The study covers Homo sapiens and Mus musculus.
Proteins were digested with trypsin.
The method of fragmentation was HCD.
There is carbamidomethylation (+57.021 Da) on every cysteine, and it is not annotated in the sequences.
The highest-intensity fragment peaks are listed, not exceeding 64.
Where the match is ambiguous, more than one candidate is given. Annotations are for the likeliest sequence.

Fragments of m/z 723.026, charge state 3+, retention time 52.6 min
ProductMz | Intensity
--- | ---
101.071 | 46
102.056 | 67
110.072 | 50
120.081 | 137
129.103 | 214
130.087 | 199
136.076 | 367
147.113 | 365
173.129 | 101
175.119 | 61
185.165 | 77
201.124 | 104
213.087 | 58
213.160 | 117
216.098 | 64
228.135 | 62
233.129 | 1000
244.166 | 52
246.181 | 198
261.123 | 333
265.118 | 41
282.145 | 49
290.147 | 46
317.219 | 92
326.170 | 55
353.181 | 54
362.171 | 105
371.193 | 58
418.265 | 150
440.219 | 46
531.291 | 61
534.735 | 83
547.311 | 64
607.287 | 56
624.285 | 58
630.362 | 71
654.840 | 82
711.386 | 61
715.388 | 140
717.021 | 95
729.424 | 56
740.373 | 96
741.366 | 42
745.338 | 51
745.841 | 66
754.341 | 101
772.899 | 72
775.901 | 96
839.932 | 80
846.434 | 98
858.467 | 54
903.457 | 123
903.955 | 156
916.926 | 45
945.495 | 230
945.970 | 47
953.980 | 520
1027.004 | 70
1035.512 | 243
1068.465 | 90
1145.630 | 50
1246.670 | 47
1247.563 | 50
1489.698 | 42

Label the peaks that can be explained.
147.11 y1 | 246.18 y2 | 317.22 y3 | 418.27 y4 | 547.31 y5 | 715.39 y13(2+) | 772.90 y14(2+) | 846.43 y15(2+) | 903.46 y16(2+) | 953.98 y17(2+) | 1035.51 y18(2+) | 261.12 b2 | 362.17 b3 | 754.34 b13(2+) | 129.10 y1-H2O | 130.09 y1-NH3 | 201.12 y4-NH3(2+) | 1027.00 y18-NH3(2+) | 745.34 b13-H2O(2+) | 916.93 b16-H2O(2+) | 233.13 a2 | 717.02 precursor-H2O(3+) | 216.10 internal-TN | 228.14 internal-LN | 265.12 internal-YT | 102.06 imm E | 120.08 imm F | 136.08 imm Y | 745.84 b13-H2O(2+) 13C | 903.96 y16(2+) 13C

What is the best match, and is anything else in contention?
  PYTNFDAERDALNIETAVK (0.99)

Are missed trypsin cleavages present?
n = 1; after R9.

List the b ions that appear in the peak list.
b2, b3 and b13.